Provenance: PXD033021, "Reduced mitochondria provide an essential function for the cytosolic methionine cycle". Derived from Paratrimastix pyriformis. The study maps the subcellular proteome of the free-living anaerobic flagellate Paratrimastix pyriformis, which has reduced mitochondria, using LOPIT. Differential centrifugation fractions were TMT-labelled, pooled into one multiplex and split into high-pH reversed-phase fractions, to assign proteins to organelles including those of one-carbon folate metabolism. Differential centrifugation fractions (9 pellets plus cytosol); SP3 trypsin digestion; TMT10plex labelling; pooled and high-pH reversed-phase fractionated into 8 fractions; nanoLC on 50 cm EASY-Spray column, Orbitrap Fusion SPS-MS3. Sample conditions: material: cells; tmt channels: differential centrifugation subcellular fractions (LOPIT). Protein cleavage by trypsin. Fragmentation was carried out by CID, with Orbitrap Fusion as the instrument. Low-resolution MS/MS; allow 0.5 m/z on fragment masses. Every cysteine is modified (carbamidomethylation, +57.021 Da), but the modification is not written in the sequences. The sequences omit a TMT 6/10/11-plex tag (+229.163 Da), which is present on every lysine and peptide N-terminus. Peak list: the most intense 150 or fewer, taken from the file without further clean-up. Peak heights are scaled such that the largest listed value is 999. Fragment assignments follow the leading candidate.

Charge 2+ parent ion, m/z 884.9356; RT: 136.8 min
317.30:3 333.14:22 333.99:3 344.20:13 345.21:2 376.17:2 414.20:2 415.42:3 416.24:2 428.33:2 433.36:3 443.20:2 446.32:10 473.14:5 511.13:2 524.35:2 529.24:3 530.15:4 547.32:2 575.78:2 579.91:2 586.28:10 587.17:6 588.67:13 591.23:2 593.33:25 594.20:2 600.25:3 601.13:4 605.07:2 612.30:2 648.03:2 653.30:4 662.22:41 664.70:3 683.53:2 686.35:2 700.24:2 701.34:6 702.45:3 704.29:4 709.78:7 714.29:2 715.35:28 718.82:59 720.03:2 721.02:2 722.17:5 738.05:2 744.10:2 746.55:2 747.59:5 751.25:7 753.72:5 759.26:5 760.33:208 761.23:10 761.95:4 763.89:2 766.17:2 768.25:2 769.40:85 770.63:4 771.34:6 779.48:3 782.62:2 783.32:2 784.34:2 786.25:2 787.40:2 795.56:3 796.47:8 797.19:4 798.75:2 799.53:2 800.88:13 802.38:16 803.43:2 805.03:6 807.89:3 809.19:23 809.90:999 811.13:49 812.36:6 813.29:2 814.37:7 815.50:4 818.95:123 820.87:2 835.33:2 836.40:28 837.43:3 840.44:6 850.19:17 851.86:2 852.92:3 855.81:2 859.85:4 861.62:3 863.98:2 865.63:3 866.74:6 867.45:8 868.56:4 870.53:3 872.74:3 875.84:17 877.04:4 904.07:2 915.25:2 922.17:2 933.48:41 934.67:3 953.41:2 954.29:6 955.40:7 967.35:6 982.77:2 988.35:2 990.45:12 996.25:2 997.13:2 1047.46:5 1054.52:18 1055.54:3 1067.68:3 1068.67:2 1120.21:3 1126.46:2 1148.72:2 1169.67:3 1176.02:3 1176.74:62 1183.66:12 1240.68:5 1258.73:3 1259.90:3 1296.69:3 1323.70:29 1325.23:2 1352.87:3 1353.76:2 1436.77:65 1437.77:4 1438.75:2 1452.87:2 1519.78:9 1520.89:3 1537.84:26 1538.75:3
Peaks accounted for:
m/z 333.14: y3 +TVN
m/z 593.33: y5 +FL
m/z 836.40: y8 +GGE
m/z 715.35: b4
m/z 933.48: b6 +SM
m/z 1176.74: b9 +GGE
m/z 1323.70: b10 +F
m/z 1436.77: b11 +L
m/z 1537.84: b12 +T
m/z 769.40: b12++
m/z 818.95: b13++ +V
m/z 594.20: y5 isotope
m/z 837.43: y8 isotope
m/z 934.67: b6 isotope
m/z 1437.77: b11 isotope
m/z 1538.75: b12 isotope
Potential peptides:
1. DQIESMGGEFLTVN: firm
Modifications: only the fixed ones; Theoretical neutral mass: 1767.8552 Da; Error: +0.8 ppm; Share of listed intensity explained: 22%; Bond coverage: 7 of 13; Protein: NAD(P) transhydrogenase, mitochondrial (PAPYR_8461, B0F474); Protein positions: 743-756; Taxon: Paratrimastix pyriformis; Observed mass: 1767.857 Da; Specificity: one end was not made by the enzyme